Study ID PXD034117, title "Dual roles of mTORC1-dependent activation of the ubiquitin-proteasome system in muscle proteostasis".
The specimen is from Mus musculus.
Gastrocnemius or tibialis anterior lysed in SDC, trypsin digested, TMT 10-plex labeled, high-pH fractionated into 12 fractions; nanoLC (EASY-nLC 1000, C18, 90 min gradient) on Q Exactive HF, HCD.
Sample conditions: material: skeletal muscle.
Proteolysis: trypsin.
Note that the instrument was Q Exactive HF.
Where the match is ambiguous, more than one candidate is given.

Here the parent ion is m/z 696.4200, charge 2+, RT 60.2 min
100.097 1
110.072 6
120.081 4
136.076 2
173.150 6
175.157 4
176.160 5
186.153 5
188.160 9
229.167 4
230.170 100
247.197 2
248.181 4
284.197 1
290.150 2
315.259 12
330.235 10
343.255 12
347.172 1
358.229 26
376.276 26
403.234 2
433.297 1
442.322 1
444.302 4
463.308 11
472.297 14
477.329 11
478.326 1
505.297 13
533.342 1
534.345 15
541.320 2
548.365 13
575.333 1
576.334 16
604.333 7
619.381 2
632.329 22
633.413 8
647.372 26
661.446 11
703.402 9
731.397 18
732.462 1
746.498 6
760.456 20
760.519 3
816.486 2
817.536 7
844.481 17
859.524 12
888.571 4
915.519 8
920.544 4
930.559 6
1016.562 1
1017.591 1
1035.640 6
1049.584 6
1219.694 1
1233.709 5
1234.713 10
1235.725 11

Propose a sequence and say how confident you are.
(+229.16)-LEC(+57.02)VLATK(+229.16) 99%

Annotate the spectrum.
230.170 cleaved tag | 284.197 internal-VLA | 315.259 a1 | 343.255 b1 | 376.276 y1 | 444.302 a2 | 472.297 b2 | 477.329 y2 | 548.365 y3 | 604.333 a3 | 632.329 b3 | 661.446 y4 | 703.402 a4 | 731.397 b4 | 760.519 y5 | 816.486 a5 | 844.481 b5 | 915.519 b6 | 920.544 y6 | 1016.562 b7 | 1049.584 y7
Probably mixed in: (+229.16)-QFAALVASK(+229.16), 2+, precursor 696.94. Ions: 463.308 y2 | 505.297 b2 | 534.345 y3 | 576.334 b3 | 633.413 y4 | 647.372 b4 | 746.498 y5 | 760.456 b5 | 817.536 y6 | 859.524 b6 | 888.571 y7 | 930.559 b7 | 1017.591 b8 | 1035.640 y8